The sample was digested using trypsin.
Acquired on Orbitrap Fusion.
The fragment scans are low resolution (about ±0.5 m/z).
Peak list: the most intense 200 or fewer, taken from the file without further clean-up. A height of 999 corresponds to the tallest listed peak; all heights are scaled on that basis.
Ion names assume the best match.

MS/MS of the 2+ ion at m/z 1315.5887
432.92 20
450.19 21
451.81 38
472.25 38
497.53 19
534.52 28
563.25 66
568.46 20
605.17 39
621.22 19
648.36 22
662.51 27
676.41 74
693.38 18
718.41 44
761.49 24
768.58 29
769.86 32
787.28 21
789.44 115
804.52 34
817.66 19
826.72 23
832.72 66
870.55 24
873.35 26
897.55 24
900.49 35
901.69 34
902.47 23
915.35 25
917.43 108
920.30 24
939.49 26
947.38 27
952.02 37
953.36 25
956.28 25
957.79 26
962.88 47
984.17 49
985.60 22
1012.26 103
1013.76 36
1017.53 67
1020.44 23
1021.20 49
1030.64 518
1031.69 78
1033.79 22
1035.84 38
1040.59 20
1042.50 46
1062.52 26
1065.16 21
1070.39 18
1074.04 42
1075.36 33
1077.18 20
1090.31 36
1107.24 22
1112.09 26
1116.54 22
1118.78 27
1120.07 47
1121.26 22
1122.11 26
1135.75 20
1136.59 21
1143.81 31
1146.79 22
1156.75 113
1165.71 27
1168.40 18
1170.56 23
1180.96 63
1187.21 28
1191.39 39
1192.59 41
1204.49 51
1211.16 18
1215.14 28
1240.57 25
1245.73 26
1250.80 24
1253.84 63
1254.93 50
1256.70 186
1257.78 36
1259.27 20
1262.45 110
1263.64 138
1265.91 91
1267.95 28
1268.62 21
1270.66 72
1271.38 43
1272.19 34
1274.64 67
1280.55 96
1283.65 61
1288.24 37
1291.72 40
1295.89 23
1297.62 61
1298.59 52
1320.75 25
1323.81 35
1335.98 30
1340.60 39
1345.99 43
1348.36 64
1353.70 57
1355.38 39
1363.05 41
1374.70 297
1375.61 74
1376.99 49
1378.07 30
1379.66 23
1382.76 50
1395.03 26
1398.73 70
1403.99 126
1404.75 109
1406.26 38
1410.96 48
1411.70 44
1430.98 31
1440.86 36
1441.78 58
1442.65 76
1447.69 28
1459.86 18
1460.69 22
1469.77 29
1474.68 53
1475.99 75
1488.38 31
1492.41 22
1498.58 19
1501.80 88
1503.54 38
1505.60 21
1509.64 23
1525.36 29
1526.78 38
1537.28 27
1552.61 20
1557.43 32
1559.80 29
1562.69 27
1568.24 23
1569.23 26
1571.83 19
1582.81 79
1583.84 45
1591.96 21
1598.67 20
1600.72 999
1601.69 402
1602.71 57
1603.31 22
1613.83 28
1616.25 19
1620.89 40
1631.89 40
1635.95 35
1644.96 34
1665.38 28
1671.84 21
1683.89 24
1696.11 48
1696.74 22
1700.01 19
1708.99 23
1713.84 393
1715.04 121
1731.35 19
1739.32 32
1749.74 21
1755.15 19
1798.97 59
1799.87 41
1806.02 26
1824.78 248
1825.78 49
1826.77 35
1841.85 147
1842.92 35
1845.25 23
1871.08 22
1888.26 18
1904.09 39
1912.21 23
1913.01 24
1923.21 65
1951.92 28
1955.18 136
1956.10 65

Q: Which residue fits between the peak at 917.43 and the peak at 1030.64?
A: Gap of 113.21 observed, consistent with residue mass 113.08 for leucine or isoleucine (L/I).

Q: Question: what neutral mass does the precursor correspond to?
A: The calculation (m/z − 1.00728) × 2 returns 2629.163 Da.

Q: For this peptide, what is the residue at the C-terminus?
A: Arginine, symbol R.

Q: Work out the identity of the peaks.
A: 718.41 [y6] | 947.38 [y8 +DN] | 1062.52 [y9 +D] | 1374.70 [y12 +PTN] | 1600.72 [y14 +PE] | 1713.84 [y15 +L] | 1841.85 [y16 +Q] | 563.25 [b4] | 676.41 [b5 +I] | 789.44 [b6 +I] | 917.43 [b7 +Q] | 1030.64 [b8 +L] | 1256.70 [b10 +PE] | 1353.70 [b11 +P] | 1683.89 [b14 +TND] | 1798.97 [b15 +D] | 1824.78 [y16-NH3] | 900.49 [b7-NH3] | 648.36 [a5] | 761.49 [a6] | 1031.69 [b8 M+1] | 1257.78 [b10 M+1] | 1375.61 [y12 M+1] | 1601.69 [y14 M+1] | 1799.87 [b15 M+1] | 1825.78 [y16-NH3 M+1] | 1842.92 [y16 M+1]

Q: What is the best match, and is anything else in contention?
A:
- LC[+57.0215]C[+57.0215]EIIQLPEPTNDDNLADEDR - 99%

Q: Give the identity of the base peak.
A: m/z 1600.72 is labelled y14, which refers to the last 14 residues (PEPTNDDNLADEDR), charge 1+.

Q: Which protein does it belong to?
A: Ferredoxin (B2M23_08375, A0AAC9QTU0), residues 132 to 153 (other genes whose proteins hold it: 3).